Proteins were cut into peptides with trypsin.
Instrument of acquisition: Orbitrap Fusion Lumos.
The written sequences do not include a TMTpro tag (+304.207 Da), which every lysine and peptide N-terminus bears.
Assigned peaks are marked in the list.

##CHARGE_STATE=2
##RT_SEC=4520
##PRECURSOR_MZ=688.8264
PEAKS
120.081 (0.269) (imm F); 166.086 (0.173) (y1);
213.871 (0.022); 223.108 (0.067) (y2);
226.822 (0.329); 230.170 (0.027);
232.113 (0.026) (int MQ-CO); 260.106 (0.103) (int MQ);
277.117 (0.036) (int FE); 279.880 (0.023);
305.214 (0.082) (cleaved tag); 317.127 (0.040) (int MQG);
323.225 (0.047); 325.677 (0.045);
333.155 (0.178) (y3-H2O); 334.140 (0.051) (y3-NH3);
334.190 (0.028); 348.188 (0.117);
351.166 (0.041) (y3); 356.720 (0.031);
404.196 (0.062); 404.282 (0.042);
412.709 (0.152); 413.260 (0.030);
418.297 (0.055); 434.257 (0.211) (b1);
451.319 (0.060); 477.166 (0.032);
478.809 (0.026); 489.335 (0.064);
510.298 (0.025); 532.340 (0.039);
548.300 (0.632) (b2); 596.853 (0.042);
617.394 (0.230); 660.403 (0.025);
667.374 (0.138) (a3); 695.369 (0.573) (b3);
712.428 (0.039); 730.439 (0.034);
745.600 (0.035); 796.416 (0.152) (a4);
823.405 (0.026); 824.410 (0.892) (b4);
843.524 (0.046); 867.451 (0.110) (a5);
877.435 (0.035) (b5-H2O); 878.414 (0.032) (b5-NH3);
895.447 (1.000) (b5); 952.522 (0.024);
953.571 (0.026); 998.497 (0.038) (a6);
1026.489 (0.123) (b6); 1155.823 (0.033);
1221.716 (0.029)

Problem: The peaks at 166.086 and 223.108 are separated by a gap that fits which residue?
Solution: Gap: 57.022 | Match: glycine (G) | Residue mass: 57.021

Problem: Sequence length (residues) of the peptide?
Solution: 9 residues long.

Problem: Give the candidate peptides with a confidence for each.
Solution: ENFEAMQGF
ID confidence: 0.99
Not ruled out: none

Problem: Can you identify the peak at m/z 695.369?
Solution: m/z 695.369 represents b3, namely the first 3 residues (ENF), charge 1+.

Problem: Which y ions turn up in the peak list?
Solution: y1, y2 and y3.

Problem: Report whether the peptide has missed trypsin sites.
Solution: No missed cleavages.